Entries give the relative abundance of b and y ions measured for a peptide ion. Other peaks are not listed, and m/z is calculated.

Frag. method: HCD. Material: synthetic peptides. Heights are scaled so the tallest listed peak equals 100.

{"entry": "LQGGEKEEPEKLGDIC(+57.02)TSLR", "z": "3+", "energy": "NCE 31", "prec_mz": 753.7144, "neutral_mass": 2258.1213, "ions": [[1009.497, 100, "y18^2"], [921.446, 96, "y8"], [1034.530, 46, "y9"], [242.150, 44, "b2"], [749.397, 37, "y6"], [636.313, 30, "y5"], [742.373, 30, "b7"], [694.864, 26, "y12^2"], [1097.511, 20, "b10"], [669.849, 19, "b12^2"], [864.424, 17, "y7"], [698.359, 15, "b13^2"], [871.416, 14, "b8"], [581.816, 14, "y10^2"], [175.119, 14, "y1"], [759.385, 13, "y13^2"], [887.954, 11, "y15^2"], [613.307, 11, "b11^2"], [1073.526, 10, "y19^2"], [980.986, 10, "y17^2"], [823.906, 10, "y14^2"], [1388.720, 9, "y12"], [755.873, 9, "b14^2"], [986.470, 8, "b18^2"], [952.475, 7, "y16^2"], [1162.625, 7, "y10"], [375.235, 6, "y3"]]}

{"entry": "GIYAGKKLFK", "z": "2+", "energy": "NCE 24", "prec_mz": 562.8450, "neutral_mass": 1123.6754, "ions": [[477.792, 100, "y8^2"], [954.577, 39, "y8"], [720.477, 39, "y6"], [791.514, 35, "y7"], [334.176, 25, "b3"], [978.577, 24, "b9"], [147.113, 14, "y1"], [171.113, 11, "b2"], [831.509, 11, "b8"], [294.181, 9, "y2"], [405.213, 8, "b4"], [718.425, 6, "b7"], [407.265, 6, "y3"], [396.261, 5, "y7^2"], [535.360, 5, "y4"], [663.455, 3, "y5"], [489.792, 3, "b9^2"], [534.334, 3, "y9^2"], [462.235, 2, "b5"], [590.330, 2, "b6"]]}

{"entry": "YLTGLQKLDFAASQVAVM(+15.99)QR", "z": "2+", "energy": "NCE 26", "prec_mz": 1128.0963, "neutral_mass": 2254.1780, "ions": [[1032.572, 100, "b9"], [917.545, 84, "b8"], [990.023, 76, "y18^2"], [1223.620, 74, "y11"], [1338.647, 72, "y12"], [450.213, 60, "y3"], [1005.515, 50, "y9"], [1076.552, 31, "y10"], [1451.731, 30, "y13"], [939.499, 30, "y17^2"], [676.366, 26, "b6"], [620.318, 26, "y5"], [934.477, 25, "y8"], [175.119, 16, "y1"], [549.281, 16, "y4"]]}

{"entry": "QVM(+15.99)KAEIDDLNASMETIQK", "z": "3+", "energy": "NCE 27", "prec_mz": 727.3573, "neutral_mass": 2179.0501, "ions": [[836.418, 100, "y7"], [1021.498, 59, "y9"], [907.455, 45, "y8"], [749.386, 44, "y6"], [523.745, 29, "b9^2"], [1046.482, 26, "b9"], [489.303, 21, "y4"], [147.113, 20, "y1"], [275.171, 17, "y2"], [716.343, 16, "b13^2"], [228.134, 15, "b2"], [637.308, 13, "b11^2"], [672.827, 12, "b12^2"], [580.287, 11, "b10^2"], [976.969, 9, "y17^2"], [703.344, 9, "b6"], [388.255, 8, "y3"], [1159.566, 8, "b10"]]}

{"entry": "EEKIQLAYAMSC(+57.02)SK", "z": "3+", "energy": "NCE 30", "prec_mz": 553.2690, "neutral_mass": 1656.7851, "ions": [[683.285, 100, "y6"], [846.348, 99, "y7"], [612.248, 89, "y5"], [481.208, 60, "y4"], [234.145, 26, "y2"], [147.113, 19, "y1"], [917.386, 19, "y8"], [394.175, 18, "y3"], [812.451, 17, "b7"], [741.414, 15, "b6"], [628.330, 11, "b5"], [423.678, 4, "y7^2"]]}

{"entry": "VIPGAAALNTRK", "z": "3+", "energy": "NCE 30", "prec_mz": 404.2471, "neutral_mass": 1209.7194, "ions": [[499.791, 100, "y10^2"], [901.521, 52, "y9"], [702.426, 41, "y6"], [518.305, 37, "y4"], [451.264, 37, "y9^2"], [631.389, 34, "y5"], [773.463, 34, "y7"], [213.160, 25, "b2"], [844.500, 21, "y8"], [404.262, 14, "y3"], [147.113, 13, "y1"], [387.235, 13, "y7^2"], [422.754, 11, "y8^2"], [351.716, 7, "y6^2"], [316.198, 4, "y5^2"], [303.214, 2, "y2"], [259.656, 2, "y4^2"]]}

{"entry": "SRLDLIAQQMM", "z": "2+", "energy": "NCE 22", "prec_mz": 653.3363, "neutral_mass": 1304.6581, "ions": [[698.420, 100, "b6"], [1025.574, 91, "b9"], [897.515, 60, "b8"], [281.099, 60, "y2"], [578.811, 51, "b10^2"], [513.291, 38, "b9^2"], [769.457, 34, "b7"], [409.157, 33, "y3"], [608.253, 33, "y5"], [449.261, 29, "b8^2"], [150.058, 23, "y1"]]}

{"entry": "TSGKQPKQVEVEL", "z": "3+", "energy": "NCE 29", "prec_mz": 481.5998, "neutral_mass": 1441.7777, "ions": [[132.102, 100, "y1"], [542.293, 68, "b10^2"], [591.828, 44, "b11^2"], [502.262, 32, "b5"], [189.087, 27, "b2"], [656.349, 24, "b12^2"], [477.772, 20, "b9^2"], [374.203, 11, "b4"], [428.238, 10, "b8^2"], [1083.579, 8, "b10"], [261.145, 8, "y2"], [954.537, 5, "b9"], [727.410, 5, "b7"], [855.468, 4, "b8"], [599.315, 3, "b6"], [1182.648, 2, "b11"], [627.856, 1, "y11^2"], [360.213, 1, "y3"]]}

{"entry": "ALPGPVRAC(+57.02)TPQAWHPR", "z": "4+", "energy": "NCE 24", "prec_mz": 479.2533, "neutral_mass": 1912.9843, "ions": [[577.295, 100, "y15^3"], [185.128, 11, "b2"], [525.937, 9, "y13^3"], [544.944, 8, "y14^3"], [446.233, 4, "y7^2"], [816.912, 4, "y14^2"], [595.310, 3, "y4"], [788.402, 3, "y13^2"], [666.347, 3, "y5"], [272.172, 3, "y2"], [409.231, 2, "y3"], [891.458, 2, "y7"], [199.108, 2, "y4^3"], [175.119, 1, "y1"], [461.750, 1, "b9^2"], [624.830, 1, "b12^2"], [794.406, 1, "y6"], [496.757, 1, "y8^2"], [333.677, 1, "y5^2"], [205.119, 1, "y3^2"]]}

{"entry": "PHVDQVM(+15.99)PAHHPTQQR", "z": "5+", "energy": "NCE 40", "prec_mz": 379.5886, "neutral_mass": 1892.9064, "ions": [[235.119, 100, "b2"], [629.337, 65, "y5"], [175.119, 30, "y1"], [532.284, 23, "y4"], [449.214, 21, "b4"], [766.395, 14, "y6"], [431.236, 14, "y3"], [577.273, 13, "b5"], [303.178, 10, "y2"], [315.172, 9, "y5^2"], [334.187, 8, "b3"], [659.328, 8, "y11^2"], [225.111, 5, "b4^2"], [383.701, 5, "y6^2"], [536.276, 3, "y9^2"], [974.492, 3, "y8"], [452.231, 2, "y7^2"]]}

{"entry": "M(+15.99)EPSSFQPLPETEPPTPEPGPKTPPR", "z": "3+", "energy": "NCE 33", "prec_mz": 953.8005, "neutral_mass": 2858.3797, "ions": [[685.875, 100, "y13^2"], [1370.743, 50, "y13"], [849.494, 42, "y8"], [1075.589, 37, "y10"], [369.224, 27, "y3"], [913.968, 26, "y17^2"], [277.085, 23, "b2"], [425.251, 22, "y8^2"], [1273.690, 21, "y12"], [538.298, 14, "y10^2"], [1019.036, 13, "y19^2"], [823.329, 12, "b7"], [175.119, 9, "y1"], [695.271, 7, "b6"], [1033.466, 6, "b9"], [470.272, 5, "y4"], [637.349, 5, "y12^2"], [1826.928, 5, "y17"], [1176.637, 4, "y11"], [1600.833, 4, "y15"], [272.172, 3, "y2"], [461.170, 3, "b4"]]}